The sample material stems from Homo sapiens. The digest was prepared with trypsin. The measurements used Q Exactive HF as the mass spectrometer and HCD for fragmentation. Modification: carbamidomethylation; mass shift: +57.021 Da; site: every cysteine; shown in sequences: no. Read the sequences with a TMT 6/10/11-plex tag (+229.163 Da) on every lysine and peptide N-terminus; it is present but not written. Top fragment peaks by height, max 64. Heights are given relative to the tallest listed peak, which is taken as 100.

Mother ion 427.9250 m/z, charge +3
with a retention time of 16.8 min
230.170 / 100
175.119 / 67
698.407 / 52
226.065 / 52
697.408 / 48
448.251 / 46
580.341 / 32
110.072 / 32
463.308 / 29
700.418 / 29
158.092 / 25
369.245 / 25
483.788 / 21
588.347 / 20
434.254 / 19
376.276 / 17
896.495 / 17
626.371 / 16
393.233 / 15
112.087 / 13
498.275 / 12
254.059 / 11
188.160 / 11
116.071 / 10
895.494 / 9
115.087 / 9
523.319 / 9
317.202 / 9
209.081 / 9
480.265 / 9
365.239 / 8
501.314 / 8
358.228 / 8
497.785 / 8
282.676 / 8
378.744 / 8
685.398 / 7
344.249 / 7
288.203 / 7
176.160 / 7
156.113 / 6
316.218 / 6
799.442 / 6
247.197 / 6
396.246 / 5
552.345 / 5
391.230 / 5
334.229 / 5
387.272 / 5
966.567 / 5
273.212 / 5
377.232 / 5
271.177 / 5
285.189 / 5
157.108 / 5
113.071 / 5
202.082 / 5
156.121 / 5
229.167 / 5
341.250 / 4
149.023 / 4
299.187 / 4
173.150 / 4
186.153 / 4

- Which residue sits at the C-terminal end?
  R, arginine.

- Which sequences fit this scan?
  1. RPGGPSNVLR | 0.99

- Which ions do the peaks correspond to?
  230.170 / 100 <cleaved tag>
175.119 / 67 <y1>
698.407 / 52 <?>
226.065 / 52 <?>
697.408 / 48 <?>
448.251 / 46 <b7++>
580.341 / 32 <b4-NH3>
110.072 / 32 <?>
463.308 / 29 <?>
700.418 / 29 <?>
158.092 / 25 <y1-NH3>
369.245 / 25 <?>
483.788 / 21 <?>
588.347 / 20 <y5>
434.254 / 19 <?>
376.276 / 17 <?>
896.495 / 17 <y9>
626.371 / 16 <?>
393.233 / 15 <?>
112.087 / 13 <imm R-NH3>
498.275 / 12 <?>
254.059 / 11 <?>
188.160 / 11 <?>
116.071 / 10 <?>
895.494 / 9 <b7>
115.087 / 9 <?>
523.319 / 9 <b3-NH3>
317.202 / 9 <?>
209.081 / 9 <?>
480.265 / 9 <?>
365.239 / 8 <?>
501.314 / 8 <y4>
358.228 / 8 <?>
497.785 / 8 <b8++>
282.676 / 8 <?>
378.744 / 8 <?>
685.398 / 7 <y6>
344.249 / 7 <?>
288.203 / 7 <y2>
176.160 / 7 <?>
156.113 / 6 <?>
316.218 / 6 <?>
799.442 / 6 <y8>
247.197 / 6 <?>
396.246 / 5 <?>
552.345 / 5 <?>
391.230 / 5 <b6++>
334.229 / 5 <?>
387.272 / 5 <y3>
966.567 / 5 <?>
273.212 / 5 <?>
377.232 / 5 <?>
271.177 / 5 <y2-NH3>
285.189 / 5 <?>
157.108 / 5 <y1-H2O>
113.071 / 5 <?>
202.082 / 5 <?>
156.121 / 5 <?>
229.167 / 5 <?>
341.250 / 4 <?>
149.023 / 4 <?>
299.187 / 4 <b4++>
173.150 / 4 <?>
186.153 / 4 <?>

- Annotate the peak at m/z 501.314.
  m/z 501.314 represents y4, namely the last 4 residues (NVLR), charge 1+.

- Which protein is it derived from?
  Vacuolar protein sorting-associated protein 53 homolog (VPS53, Q5VIR6), residues 230 to 239.

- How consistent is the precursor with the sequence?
  Theoretical m/z 427.9245; mass error +1.2 ppm.